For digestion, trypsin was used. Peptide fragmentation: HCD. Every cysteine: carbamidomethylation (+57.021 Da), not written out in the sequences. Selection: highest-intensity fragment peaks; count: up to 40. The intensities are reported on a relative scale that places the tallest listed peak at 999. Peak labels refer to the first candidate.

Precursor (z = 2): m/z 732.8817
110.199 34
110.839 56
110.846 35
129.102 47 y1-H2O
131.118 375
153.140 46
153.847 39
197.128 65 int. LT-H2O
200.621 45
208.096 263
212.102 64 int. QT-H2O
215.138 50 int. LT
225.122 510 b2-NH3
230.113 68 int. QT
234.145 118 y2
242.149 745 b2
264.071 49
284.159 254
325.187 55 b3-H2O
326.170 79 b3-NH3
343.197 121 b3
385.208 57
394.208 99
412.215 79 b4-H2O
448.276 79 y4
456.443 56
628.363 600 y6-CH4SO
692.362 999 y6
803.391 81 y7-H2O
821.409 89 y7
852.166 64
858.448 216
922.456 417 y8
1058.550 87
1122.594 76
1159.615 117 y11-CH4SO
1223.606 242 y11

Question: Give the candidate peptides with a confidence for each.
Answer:
1) LQTSLTEPM(+15.99)TLSK (99%)

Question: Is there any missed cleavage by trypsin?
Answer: No site was missed.

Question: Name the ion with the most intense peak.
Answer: mz=692.362; ion=y6; description=the last 6 residues (PMTLSK), charge 1+